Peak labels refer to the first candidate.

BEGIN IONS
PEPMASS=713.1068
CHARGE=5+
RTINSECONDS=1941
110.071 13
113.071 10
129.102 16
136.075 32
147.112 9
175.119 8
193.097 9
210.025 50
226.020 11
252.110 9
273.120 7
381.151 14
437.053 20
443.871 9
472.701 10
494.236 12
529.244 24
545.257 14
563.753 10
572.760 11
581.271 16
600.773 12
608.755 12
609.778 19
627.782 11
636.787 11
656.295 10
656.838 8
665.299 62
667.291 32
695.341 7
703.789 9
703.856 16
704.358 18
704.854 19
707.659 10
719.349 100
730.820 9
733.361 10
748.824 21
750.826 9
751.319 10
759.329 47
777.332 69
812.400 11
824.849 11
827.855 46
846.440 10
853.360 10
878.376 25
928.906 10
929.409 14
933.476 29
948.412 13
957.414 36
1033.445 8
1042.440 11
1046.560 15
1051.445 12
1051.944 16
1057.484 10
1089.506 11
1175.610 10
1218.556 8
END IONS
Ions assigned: y14 2+ (777.332) | b13 2+ (665.299) | b15 2+ (759.329) | y15 2+ (827.855) | y18 2+ (957.414) | imm(Y) (136.075) | y12 2+ (667.291) | y16 2+ (878.376) | b10 2+ (529.244) | y13 2+ (748.824) | y11 2+ (609.778) | y20 2+ iso1 (1051.944) | y1-H2O (129.102) | y17 2+ iso1 (929.409) | internal-HDQ (381.151) | y10 2+ (545.257) | y18-H2O 2+ (948.412) | imm(H) (110.071) | y11-H2O 2+ (600.773) | y20 2+ (1051.445) | y20-H2O 2+ (1042.440) | b16 2+ (824.849) | y10 (1089.506) | b12 2+ (636.787) | b12-H2O 2+ (627.782) | y7 (812.400) | b11 2+ (572.760) | b11-H2O 2+ (563.753) | b17 2+ (853.360) | b10 (1057.484) | b13-H2O 2+ (656.295) | y17 2+ (928.906) | b14 2+ (730.820) | y1 (147.112) | b13 3+ (443.871) | b21 2+ (1033.445) | y11 (1218.556) | internal-QSG (273.120)
Hits:
* LPGHHDQSGQSQGMGMGTTTGYDEGGYGGERHEK	0.99
Modifications: none | Theoretical neutral mass: 3560.5070 Da | Intensity explained: 61% | Bonds covered: 17 of 33 | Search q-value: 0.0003 | Protein match: (rape) hypothetical protein (DARMORV10_C09P11940.1, A0A816IQU4) | Residues the ladder does not order: L1-Q10, G25-Y27, G28-E33

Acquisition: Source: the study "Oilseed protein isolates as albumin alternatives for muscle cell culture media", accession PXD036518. Recorded for this sample: organism: Brassica napus; material: rapeseed protein isolate; extract: alkaline extraction, acid precipitation, soluble at pH 7.2, ultrafiltration 3 kDa. Digestion of the proteins employed trypsin. Fragment spectra were generated by HCD and measured on Orbitrap Exploris 480.